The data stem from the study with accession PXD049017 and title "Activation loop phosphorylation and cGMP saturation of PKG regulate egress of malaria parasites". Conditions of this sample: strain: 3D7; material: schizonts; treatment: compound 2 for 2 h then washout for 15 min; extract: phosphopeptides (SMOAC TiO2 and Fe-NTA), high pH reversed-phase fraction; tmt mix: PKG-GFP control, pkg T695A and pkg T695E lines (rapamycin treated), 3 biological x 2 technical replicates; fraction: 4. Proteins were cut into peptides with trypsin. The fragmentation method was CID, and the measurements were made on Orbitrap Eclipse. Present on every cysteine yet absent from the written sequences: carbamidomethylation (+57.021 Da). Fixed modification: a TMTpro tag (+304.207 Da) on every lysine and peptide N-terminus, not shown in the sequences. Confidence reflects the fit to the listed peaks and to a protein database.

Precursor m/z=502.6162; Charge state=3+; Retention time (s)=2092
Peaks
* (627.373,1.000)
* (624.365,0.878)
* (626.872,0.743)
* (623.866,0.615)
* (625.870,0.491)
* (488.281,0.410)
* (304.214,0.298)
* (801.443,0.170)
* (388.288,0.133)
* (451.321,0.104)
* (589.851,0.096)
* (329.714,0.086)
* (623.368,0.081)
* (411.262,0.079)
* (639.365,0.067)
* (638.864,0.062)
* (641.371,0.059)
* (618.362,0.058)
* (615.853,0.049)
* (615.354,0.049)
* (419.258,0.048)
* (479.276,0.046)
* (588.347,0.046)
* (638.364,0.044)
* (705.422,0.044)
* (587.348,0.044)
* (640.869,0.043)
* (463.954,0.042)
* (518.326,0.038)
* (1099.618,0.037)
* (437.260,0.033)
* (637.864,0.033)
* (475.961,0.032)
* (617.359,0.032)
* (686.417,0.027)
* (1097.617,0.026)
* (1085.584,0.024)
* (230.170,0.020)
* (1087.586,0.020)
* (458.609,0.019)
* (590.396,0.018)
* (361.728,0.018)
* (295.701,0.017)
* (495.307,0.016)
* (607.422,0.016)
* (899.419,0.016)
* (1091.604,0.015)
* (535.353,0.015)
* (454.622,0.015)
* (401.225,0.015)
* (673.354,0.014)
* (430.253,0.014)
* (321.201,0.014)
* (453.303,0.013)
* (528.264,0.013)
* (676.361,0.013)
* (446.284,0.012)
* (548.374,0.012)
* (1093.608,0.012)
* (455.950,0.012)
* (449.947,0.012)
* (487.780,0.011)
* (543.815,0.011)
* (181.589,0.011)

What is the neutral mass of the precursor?
From (m/z − 1.00728) × 3 we get 1504.827 Da.

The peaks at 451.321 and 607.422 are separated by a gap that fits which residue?
A difference of 156.101 is observed; it matches arginine (R), residue mass 156.101.

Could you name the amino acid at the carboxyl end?
Lysine, symbol K.

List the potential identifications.
#1 NVS[Phospho]VDRK (99%)

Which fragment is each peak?
| m/z | ion |
|---|---|
| 295.70 | y2-NH3++ |
| 304.21 | y2++ |
| 361.73 | y3++ |
| 411.26 | y4++ |
| 419.26 | b1 |
| 451.32 | y1 |
| 479.28 | b6-H3PO4++ |
| 495.31 | y6-H3PO4++ |
| 518.33 | b2 |
| 528.26 | b6++ |
| 587.35 | b3-H3PO4 |
| 590.40 | y2-NH3 |
| 607.42 | y2 |
| 686.42 | b4-H3PO4 |
| 705.42 | y3-NH3 |
| 801.44 | b5-H3PO4 |
| 899.42 | b5 |
| 1087.59 | y6 |